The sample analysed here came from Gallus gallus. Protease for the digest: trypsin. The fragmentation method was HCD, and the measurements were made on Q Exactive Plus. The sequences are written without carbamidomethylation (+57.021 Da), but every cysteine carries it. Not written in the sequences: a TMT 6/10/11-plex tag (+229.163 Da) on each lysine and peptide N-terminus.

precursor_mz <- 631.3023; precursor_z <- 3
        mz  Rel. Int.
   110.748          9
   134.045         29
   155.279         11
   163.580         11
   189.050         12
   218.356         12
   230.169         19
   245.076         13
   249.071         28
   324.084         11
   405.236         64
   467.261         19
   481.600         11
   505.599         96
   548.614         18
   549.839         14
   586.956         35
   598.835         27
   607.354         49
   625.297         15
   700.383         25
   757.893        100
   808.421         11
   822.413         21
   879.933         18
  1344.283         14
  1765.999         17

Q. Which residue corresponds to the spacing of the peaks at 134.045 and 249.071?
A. The observed gap, 115.026, agrees with the residue mass of aspartate (D), 115.027.

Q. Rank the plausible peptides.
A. KREPEDEGDEDD
Conf.: 99%

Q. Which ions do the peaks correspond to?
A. 134.045 y1; 249.071 y2; 549.839 b5²⁺; 607.354 b6²⁺; 700.383 b8²⁺; 757.893 b9²⁺; 822.413 b10²⁺; 879.933 b11²⁺; 598.835 b6-NH3²⁺; 625.297 precursor-H2O³⁺; 245.076 int(ED); 230.169 whole tag